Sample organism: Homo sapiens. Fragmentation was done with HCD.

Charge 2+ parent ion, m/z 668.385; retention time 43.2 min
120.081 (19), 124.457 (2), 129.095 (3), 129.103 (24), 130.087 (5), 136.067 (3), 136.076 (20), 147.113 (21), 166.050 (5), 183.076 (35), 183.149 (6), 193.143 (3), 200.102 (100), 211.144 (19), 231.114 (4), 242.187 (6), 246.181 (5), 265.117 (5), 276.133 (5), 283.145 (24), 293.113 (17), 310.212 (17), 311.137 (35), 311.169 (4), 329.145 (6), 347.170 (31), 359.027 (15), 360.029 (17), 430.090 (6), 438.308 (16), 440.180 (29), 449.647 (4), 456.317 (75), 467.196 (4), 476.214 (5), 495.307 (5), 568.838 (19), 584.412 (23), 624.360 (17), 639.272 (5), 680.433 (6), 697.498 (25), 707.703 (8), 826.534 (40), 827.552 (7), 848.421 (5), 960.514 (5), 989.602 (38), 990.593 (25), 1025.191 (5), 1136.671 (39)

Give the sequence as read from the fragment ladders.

The precursor is at m/z 668.385, its charge is 2+, and its neutral mass is 1334.755 Da.

y ions in order from the C-terminus, measured from water plus a proton (19.018):
y1 147.113: +128.095 = K
y2 246.181: +99.068 = V
y4 456.317: +210.136 = a mass that would fit L/I + P
y5 584.412: +128.095 = K
y6 697.498: +113.086 = L/I
y7 826.534: +129.036 = E
y8 989.602: +163.068 = Y
y9 1136.671: +147.069 = F
Going from the last y ion to the whole peptide (MH+): 199.09 = a mass that would fit A + Q

b series (read from the N-terminus; start 1.007, a proton):
b2 200.102: +199.095 = a mass that would fit A + Q
b3 347.170: +147.068 = F
b5 639.272: +292.102 = a mass that would fit E + Y

These steps get as far as [199.095]FYELK[210.136]VK, leaving the gaps open. Each L may be isoleucine.

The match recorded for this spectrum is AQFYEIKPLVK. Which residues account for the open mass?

199.095 = AQ (calculated 199.096)
210.136 = PL (calculated 210.137)
Calculated mass 1334.760 Da; observed 1334.755 Da.

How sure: 0.99
Marked peaks:
mz,ion
120.08,imm. F
129.10,y1-H2O
130.09,y1-NH3
136.08,imm. Y
147.11,y1
183.08,b2-NH3
183.15,int PL-CO
200.10,b2
211.14,int PL
242.19,int IK
246.18,y2
265.12,int YE-CO
276.13,int QF
283.15,int FY-CO
293.11,int YE
310.21,int PLV
311.14,int FY
347.17,b3
438.31,y4-H2O
440.18,int FYE
456.32,y4
495.31,y8^2
568.84,y9^2
584.41,y5
624.36,y10-NH3^2
639.27,b5
697.50,y6
826.53,y7
989.60,y8
1136.67,y9